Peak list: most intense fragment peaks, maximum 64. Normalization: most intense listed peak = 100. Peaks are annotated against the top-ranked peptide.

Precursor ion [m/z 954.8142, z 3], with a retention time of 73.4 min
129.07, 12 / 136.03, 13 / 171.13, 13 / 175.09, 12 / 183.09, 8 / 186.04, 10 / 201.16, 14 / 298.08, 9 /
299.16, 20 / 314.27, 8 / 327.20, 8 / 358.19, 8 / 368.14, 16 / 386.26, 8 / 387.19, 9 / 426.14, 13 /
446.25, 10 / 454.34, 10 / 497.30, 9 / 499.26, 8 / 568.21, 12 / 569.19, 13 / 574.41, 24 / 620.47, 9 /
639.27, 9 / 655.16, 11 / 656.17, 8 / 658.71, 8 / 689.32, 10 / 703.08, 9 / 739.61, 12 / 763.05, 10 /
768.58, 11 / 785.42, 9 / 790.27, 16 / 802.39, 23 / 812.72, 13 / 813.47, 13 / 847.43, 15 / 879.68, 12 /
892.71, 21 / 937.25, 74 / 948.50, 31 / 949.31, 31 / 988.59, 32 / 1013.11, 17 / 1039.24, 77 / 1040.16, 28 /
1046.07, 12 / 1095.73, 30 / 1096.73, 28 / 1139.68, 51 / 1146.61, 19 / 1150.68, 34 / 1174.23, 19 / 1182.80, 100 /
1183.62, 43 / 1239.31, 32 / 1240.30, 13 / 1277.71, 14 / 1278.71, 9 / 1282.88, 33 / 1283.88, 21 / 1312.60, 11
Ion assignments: 175.09 [y1+], 574.41 [y5+], 689.32 [y6+], 802.39 [y7+], 1146.61 [y10+], 1277.71 [y11+], 937.25 [y17++], 988.59 [y18++], 1039.24 [y19++], 1095.73 [y20++], 1182.80 [y22++], 1239.31 [y23++], 1282.88 [y24++], 171.13 [b2+], 299.16 [b3+], 386.26 [b4+], 499.26 [b5+], 785.42 [y7-NH3+], 368.14 [b4-H2O+], 568.21 [b6-H2O+], 358.19 [a4+], 569.19 [y15+++ or b6-NH3+], 1278.71 [y11+ iso1]
Best hit: IGQSLSSLTCPAEQGIMSEKLDSLQAR 99%
PTMs: none
Theoretical neutral mass: 2861.4263 Da
Precursor mass error: -1.9 ppm
Cleavages seen: 14 of 26
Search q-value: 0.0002
Protein match: Microtubule-actin cross-linking factor 1, isoforms 6/7 (Macf1, Q69ZZ9)
Position in protein: 1329-1355
Order not fixed by the main ion series: I1-G2, P11-I16, S18-K20, S23-A26

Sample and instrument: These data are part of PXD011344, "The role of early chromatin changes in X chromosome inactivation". Organism: Mus musculus. Recorded for this sample: strain: TX1072 female embryonic stem cell line or derived clone; material: embryonic stem cell nuclear extract; extract: anti-FLAG immunoprecipitation, on-bead digest. Protease used: trypsin. The peptide ions were fragmented by HCD; the mass spectrometer was Orbitrap Fusion. The fragment scans are low resolution (about ±0.5 m/z).